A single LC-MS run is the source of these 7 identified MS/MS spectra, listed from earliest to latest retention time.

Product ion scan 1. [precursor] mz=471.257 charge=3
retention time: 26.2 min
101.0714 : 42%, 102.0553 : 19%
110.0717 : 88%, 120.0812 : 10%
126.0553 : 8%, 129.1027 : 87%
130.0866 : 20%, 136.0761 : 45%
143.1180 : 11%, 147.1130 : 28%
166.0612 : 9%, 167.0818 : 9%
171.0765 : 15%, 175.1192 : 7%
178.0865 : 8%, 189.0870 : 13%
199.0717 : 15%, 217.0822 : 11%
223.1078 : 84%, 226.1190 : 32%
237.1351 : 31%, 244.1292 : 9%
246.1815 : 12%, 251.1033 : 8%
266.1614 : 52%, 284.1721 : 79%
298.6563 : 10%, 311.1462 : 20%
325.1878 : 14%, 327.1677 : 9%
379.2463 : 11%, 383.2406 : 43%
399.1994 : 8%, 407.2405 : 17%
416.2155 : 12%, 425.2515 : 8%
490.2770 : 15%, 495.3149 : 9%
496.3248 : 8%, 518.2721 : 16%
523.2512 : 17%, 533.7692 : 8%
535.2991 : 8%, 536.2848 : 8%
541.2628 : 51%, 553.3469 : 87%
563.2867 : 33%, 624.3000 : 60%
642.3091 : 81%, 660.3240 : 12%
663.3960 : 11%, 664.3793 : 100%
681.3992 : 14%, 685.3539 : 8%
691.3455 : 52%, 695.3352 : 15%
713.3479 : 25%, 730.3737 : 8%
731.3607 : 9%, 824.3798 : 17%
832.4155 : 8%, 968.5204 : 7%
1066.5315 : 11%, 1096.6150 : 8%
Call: ESVKDTAQGIVHK
Confidence: almost certain, 99%
Could also be: nothing close
Mods: none
Observed mass: 1410.749 Da
Order not shown by the fragments: E1-S2, D5-T6
Fragment assignments: 147.1130 (y1) | 284.1721 (y2) | 383.2406 (y3) | 496.3248 (y4) | 553.3469 (y5) | 681.3992 (y6) | 968.5204 (y9) | 1096.6150 (y10) | 217.0822 (b2) | 660.3240 (b6) | 731.3607 (b7) | 129.1027 (y1-18) | 130.0866 (y1-17) | 266.1614 (y2-18) | 664.3793 (y6-17) | 199.0717 (b2-18) | 541.2628 (b5-18) | 642.3091 (b6-18) | 713.3479 (b7-18) | 102.0553 (a1) | 189.0870 (a2) | 237.1351 (internal VH) | 244.1292 (internal KD) | 407.2405 (internal GIVH) | 416.2155 (internal KDTA) | 101.0714 (immonium Q) | 110.0717 (immonium H)

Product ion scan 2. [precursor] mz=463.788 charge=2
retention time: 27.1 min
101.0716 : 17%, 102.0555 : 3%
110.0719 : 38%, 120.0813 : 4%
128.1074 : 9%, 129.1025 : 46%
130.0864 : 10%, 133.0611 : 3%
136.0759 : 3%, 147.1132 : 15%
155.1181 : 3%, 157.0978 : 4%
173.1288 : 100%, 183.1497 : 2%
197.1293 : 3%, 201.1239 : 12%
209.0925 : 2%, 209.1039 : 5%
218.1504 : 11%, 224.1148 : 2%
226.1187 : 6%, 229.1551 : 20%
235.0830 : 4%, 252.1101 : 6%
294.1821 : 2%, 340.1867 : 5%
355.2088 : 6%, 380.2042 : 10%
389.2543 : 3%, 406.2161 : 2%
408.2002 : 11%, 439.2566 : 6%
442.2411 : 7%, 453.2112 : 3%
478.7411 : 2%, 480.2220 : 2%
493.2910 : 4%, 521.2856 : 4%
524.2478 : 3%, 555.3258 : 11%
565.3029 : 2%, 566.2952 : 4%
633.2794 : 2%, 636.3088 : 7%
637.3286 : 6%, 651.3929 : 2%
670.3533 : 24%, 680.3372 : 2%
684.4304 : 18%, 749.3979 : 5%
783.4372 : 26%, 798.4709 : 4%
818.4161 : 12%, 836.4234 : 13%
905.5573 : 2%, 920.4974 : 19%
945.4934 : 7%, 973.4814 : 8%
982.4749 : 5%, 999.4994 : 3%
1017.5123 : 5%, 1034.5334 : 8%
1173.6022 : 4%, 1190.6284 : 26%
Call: KNPLEVVK
Confidence: highly likely, 90%
Could also be: nothing close
Mods: none
Observed mass: 925.561 Da
Order not shown by the fragments: P3-V7
Fragment assignments: 147.1132 (y1) | 684.4304 (y6) | 798.4709 (y7) | 129.1025 (y1-18) | 130.0864 (y1-17) | 229.1551 (y2-17) | 226.1187 (b2-17) | 565.3029 (b5-17) | 102.0555 (immonium E)
Another precursor seems to contribute: TVGVNHIDISHAK, charge 3, m/z 464.25; its peaks: 201.1239 (b2) | 218.1504 (y2) | 355.2088 (y3) | 442.2411 (y4) | 555.3258 (y5) | 670.3533 (y6) | 783.4372 (y7) | 836.4234 (b8) | 920.4974 (y8) | 1034.5334 (y9) | 1173.6022 (b11) | 1190.6284 (y11)

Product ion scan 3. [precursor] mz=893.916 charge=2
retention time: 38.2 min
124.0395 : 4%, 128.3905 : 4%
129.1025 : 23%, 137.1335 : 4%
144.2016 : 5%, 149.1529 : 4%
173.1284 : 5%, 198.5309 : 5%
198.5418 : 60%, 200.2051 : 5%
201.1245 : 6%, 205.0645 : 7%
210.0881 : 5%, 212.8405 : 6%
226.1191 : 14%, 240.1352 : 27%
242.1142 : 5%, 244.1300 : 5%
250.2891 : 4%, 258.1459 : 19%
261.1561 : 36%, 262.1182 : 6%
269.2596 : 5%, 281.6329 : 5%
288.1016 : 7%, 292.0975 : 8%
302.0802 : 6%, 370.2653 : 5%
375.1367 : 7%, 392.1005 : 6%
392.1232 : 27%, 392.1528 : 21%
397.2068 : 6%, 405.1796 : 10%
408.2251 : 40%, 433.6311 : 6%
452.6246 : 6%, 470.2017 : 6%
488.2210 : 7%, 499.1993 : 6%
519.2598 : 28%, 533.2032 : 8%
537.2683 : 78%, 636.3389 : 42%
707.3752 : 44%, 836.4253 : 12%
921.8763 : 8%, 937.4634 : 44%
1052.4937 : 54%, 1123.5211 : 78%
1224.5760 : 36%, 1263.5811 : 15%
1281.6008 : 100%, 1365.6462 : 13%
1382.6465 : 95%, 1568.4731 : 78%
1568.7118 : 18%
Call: LSGM[Oxidation]TGTADTEAVEFNK
Confidence: almost certain, 99%
Could also be: nothing close
Mods: oxidation on M4
Observed mass: 1785.817 Da
Order not shown by the fragments: L1-S2, N16-K17
Fragment assignments: 261.1561 (y2) | 408.2251 (y3) | 537.2683 (y4) | 636.3389 (y5) | 707.3752 (y6) | 836.4253 (y7) | 937.4634 (y8) | 1052.4937 (y9) | 1123.5211 (y10) | 1224.5760 (y11) | 1281.6008 (y12) | 1382.6465 (y13) | 201.1245 (b2) | 258.1459 (b3) | 405.1796 (b4) | 129.1025 (y1-18) | 244.1300 (y2-17) | 519.2598 (y4-18) | 1263.5811 (y12-18) | 240.1352 (b3-18) | 488.2210 (b5-18) | 173.1284 (a2) | 205.0645 (internal GM[Oxidation]) | 262.1182 (internal FN) | 292.0975 (internal SGM[Oxidation])

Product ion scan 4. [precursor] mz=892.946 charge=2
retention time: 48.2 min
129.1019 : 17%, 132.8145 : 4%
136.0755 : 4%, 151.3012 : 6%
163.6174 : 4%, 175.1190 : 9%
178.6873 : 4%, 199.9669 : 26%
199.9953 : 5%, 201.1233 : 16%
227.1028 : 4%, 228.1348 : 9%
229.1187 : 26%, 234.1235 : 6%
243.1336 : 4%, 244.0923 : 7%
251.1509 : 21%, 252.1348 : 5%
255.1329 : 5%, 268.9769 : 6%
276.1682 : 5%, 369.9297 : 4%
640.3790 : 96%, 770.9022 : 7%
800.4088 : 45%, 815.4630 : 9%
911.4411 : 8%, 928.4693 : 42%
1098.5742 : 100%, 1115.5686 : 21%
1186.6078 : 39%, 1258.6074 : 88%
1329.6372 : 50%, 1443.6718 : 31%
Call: VEINAC[Carbamidomethyl]GLQC[Carbamidomethyl]PGPITR
Confidence: almost certain, 99%
Could also be: nothing close
Mods: carbamidomethylation on C6 and carbamidomethylation on C10
Observed mass: 1783.877 Da
Order not shown by the fragments: V1-E2, I3-N4, G7-L8, P11-I14
Fragment assignments: 175.1190 (y1) | 276.1682 (y2) | 640.3790 (y6) | 800.4088 (y7) | 928.4693 (y8) | 1098.5742 (y10) | 1258.6074 (y11) | 1329.6372 (y12) | 229.1187 (b2) | 911.4411 (y8-17) | 201.1233 (a2) | 228.1348 (internal IN) | 243.1336 (internal EI) | 252.1348 (internal PGP)

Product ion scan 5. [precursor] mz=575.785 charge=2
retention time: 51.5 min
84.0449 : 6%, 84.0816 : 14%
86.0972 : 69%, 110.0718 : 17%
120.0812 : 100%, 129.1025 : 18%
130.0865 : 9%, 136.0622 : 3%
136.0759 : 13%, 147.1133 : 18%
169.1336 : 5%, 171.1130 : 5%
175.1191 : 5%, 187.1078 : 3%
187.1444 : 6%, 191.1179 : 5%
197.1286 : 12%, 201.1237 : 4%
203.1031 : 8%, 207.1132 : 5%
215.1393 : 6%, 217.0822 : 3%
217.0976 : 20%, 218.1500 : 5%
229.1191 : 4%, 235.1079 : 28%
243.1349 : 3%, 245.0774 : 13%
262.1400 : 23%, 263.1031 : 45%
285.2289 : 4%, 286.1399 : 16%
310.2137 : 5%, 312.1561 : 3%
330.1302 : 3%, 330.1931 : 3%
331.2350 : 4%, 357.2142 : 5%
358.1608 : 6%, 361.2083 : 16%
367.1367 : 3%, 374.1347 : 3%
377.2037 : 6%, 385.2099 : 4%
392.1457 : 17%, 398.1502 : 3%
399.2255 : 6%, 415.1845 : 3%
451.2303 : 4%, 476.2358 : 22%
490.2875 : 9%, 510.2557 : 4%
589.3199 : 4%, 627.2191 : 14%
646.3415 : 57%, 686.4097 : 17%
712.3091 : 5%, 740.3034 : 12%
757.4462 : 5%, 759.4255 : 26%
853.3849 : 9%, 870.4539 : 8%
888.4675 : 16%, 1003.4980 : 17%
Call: FDELGLDVDK
Confidence: almost certain, 99%
Could also be: nothing close
Mods: none
Observed mass: 1149.555 Da
Order not shown by the fragments: none
Fragment assignments: 147.1133 (y1) | 262.1400 (y2) | 361.2083 (y3) | 476.2358 (y4) | 589.3199 (y5) | 646.3415 (y6) | 759.4255 (y7) | 888.4675 (y8) | 1003.4980 (y9) | 263.1031 (b2) | 392.1457 (b3) | 129.1025 (y1-18) | 130.0865 (y1-17) | 870.4539 (y8-18) | 374.1347 (b3-18) | 235.1079 (a2) | 171.1130 (internal LG) | 201.1237 (internal LD-28) | 215.1393 (internal EL-28) | 217.0822 (internal DE-28) | 229.1191 (internal LD) | 243.1349 (internal EL) | 245.0774 (internal DE) | 286.1399 (internal GLD) | 330.1302 (internal DVD) | 358.1608 (internal DEL) | 385.2099 (internal GLDV) | 399.2255 (internal LGLD) | 415.1845 (internal DELG) | 84.0449 (immonium E-18) | 84.0816 (immonium K-17) | 86.0972 (immonium L/I) | 120.0812 (immonium F)
Another precursor seems to contribute: MEHNDIIIAPVLTEK, charge 3, m/z 574.98; its peaks: 377.2037 (y3) | 398.1502 (b3) | 490.2875 (y4) | 627.2191 (b5) | 686.4097 (y6) | 740.3034 (b6) | 757.4462 (y7) | 853.3849 (b7)

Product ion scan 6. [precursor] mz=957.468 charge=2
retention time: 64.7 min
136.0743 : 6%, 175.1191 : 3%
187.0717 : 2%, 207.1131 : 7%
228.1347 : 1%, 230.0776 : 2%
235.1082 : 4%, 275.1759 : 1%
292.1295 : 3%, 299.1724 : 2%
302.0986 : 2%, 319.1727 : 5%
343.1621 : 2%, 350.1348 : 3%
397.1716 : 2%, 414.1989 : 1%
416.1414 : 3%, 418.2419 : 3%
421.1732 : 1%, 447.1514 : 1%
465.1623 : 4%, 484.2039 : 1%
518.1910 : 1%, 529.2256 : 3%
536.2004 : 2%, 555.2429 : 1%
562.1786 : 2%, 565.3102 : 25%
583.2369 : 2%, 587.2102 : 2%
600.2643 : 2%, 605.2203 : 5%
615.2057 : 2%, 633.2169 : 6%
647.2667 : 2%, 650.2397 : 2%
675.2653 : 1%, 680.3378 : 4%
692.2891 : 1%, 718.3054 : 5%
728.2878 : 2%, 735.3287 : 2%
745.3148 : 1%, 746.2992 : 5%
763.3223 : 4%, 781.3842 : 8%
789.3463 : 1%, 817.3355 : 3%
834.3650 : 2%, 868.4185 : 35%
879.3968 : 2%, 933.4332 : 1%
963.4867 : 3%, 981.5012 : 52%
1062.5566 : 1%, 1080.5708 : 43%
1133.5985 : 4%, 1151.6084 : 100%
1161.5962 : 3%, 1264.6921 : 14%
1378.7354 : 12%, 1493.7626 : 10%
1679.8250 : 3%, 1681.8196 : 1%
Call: AYGEDNIAVLSTDFVGSR
Confidence: almost certain, 99%
Could also be: nothing close
Mods: none
Observed mass: 1912.921 Da
Order not shown by the fragments: A1-Y2, G16-S17
Fragment assignments: 175.1191 (y1) | 319.1727 (y3) | 418.2419 (y4) | 565.3102 (y5) | 680.3378 (y6) | 781.3842 (y7) | 868.4185 (y8) | 981.5012 (y9) | 1080.5708 (y10) | 1151.6084 (y11) | 1264.6921 (y12) | 1378.7354 (y13) | 1493.7626 (y14) | 1679.8250 (y16) | 235.1082 (b2) | 292.1295 (b3) | 421.1732 (b4) | 536.2004 (b5) | 650.2397 (b6) | 763.3223 (b7) | 834.3650 (b8) | 933.4332 (b9) | 963.4867 (y9-18) | 1062.5566 (y10-18) | 1133.5985 (y11-18) | 518.1910 (b5-18) | 633.2169 (b6-17) | 745.3148 (b7-18) | 746.2992 (b7-17) | 817.3355 (b8-17) | 207.1131 (a2) | 735.3287 (a7) | 187.0717 (internal GE) | 228.1347 (internal NI) | 230.0776 (internal DN) | 299.1724 (internal NIA) | 302.0986 (internal GED) | 343.1621 (internal DNI) | 350.1348 (internal YGE) | 414.1989 (internal DNIA) | 416.1414 (internal GEDN) | 465.1623 (internal YGED) | 136.0743 (immonium Y)

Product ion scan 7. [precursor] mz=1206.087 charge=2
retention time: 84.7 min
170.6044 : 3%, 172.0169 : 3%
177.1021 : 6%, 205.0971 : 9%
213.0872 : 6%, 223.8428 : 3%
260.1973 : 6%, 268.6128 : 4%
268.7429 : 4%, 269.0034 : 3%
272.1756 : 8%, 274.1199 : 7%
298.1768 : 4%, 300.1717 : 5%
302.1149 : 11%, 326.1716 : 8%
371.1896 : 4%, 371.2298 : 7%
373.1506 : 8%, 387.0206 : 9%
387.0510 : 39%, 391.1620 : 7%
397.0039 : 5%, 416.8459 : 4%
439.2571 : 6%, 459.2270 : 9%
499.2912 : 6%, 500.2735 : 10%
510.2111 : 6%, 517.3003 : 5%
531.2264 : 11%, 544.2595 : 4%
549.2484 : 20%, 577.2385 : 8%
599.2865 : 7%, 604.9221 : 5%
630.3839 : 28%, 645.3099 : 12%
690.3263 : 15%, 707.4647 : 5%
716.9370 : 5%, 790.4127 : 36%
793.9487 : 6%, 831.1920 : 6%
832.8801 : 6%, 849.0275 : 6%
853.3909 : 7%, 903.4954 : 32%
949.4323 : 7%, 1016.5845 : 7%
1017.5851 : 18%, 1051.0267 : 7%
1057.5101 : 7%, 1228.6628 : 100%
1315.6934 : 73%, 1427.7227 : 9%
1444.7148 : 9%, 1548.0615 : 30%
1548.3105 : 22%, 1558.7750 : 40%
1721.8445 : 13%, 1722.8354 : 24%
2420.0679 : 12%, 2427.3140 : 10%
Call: GFADWLYNESPDILC[Carbamidomethyl]LQEIK
Confidence: almost certain, 99%
Could also be: nothing close
Mods: carbamidomethylation on C15
Observed mass: 2410.159 Da
Order not shown by the fragments: G1-F2, A3-D4, N8-E9, P11-D12, Q17-E18, I19-K20
Fragment assignments: 260.1973 (y2) | 517.3003 (y4) | 630.3839 (y5) | 790.4127 (y6) | 903.4954 (y7) | 1016.5845 (y8) | 1228.6628 (y10) | 1315.6934 (y11) | 1558.7750 (y13) | 1721.8445 (y14) | 205.0971 (b2) | 391.1620 (b4) | 577.2385 (b5) | 690.3263 (b6) | 853.3909 (b7) | 371.2298 (y3-18) | 499.2912 (y4-18) | 500.2735 (y4-17) | 1427.7227 (y12-17) | 373.1506 (b4-18) | 949.4323 (b8-18) | 177.1021 (a2) | 549.2484 (a5) | 213.0872 (internal PD) | 272.1756 (internal WL-28) | 274.1199 (internal LC[Carbamidomethyl]) | 300.1717 (internal WL) | 302.1149 (internal DW) | 326.1716 (internal PDI) | 439.2571 (internal PDIL) | 531.2264 (internal C[Carbamidomethyl]LQE) | 599.2865 (internal PDILC[Carbamidomethyl]) | 1722.8354 (y14 13C)

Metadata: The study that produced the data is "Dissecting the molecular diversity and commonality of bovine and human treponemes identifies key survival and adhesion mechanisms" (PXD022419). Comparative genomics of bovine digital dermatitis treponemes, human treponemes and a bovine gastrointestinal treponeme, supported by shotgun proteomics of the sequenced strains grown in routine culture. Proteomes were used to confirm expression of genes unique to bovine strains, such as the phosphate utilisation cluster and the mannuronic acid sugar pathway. Experimental condition: organism: Treponema phagedenis; material: cell pellet. Proteolytic enzyme: trypsin. Mass spectrometer: Q Exactive.